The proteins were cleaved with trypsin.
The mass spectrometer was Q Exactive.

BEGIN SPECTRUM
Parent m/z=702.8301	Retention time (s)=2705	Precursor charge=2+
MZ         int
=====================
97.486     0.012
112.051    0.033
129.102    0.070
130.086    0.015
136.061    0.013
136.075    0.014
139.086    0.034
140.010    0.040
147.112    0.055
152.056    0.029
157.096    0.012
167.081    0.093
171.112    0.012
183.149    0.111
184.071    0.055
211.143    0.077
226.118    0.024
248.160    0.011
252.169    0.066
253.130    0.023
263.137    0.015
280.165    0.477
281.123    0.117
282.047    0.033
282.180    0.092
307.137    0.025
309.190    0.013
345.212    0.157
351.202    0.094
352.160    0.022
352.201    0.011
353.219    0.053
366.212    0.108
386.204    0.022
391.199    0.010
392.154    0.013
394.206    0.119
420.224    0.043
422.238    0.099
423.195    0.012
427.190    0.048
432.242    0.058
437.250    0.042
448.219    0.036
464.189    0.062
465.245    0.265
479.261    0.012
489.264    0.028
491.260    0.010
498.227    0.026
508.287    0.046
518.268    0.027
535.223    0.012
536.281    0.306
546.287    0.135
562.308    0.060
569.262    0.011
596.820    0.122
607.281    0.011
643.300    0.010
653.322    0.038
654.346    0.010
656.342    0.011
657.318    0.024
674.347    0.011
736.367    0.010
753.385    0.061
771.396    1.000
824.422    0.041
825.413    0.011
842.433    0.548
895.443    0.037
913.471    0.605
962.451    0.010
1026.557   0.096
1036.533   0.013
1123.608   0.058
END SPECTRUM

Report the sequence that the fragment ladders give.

The precursor sits at m/z 702.8301 with charge 2+, so the neutral mass is 1403.646 Da.

With water plus a proton (19.018) as the starting point, the y ladder from the C-terminus reads:
y1 147.112: +128.094 = K
y2 248.160: +101.048 = T
y3 345.212: +97.052 = P
y4 432.242: +87.030 = S
y5 489.264: +57.022 = G
y6 546.287: +57.023 = G
y7 674.347: +128.060 = Q
y8 771.396: +97.049 = P
y9 842.433: +71.037 = A
y10 913.471: +71.038 = A
y11 1026.557: +113.086 = L/I
y12 1123.608: +97.051 = P
Beyond the last y ion, up to the whole peptide (MH+): 281.04 = residues left unassigned

These steps get as far as [281.04]PLAAPQGGSPTK, leaving the gaps open. Each L may be isoleucine.

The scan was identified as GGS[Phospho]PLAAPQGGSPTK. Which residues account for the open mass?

281.04: GGS[Phospho], 281.041 by calculation
Whole peptide: calculated 1403.645 Da, measured 1403.646.

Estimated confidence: confident, 99%
Fragment assignments: y1+ 147.112 | y2+ 248.160 | y3+ 345.212 | y4+ 432.242 | y5+ 489.264 | y6+ 546.287 | y7+ 674.347 | y8+ 771.396 | y8++ 386.204 | y9+ 842.433 | y10+ 913.471 | y11+ 1026.557 | y12+ 1123.608 | y12++ 562.308 | b3+ 282.047 | y1-H2O+ 129.102 | y1-NH3+ 130.086 | y7-NH3+ 657.318 | y8-H2O+ 753.385 | y9-H2O+ 824.422 | y9-NH3+ 825.413 | y13-H3PO4++ 596.820 | b3-H3PO4+ 184.071 | b4-H3PO4+ 281.123 | b5-H3PO4+ 394.206 | b6-H3PO4+ 465.245 | b7-H3PO4+ 536.281 | internal-PL-CO 183.149 | internal-PL 211.143 | internal-PQ 226.118 | internal-PLA 282.180 | internal-PLAA 353.219 | internal-PQGGS 427.190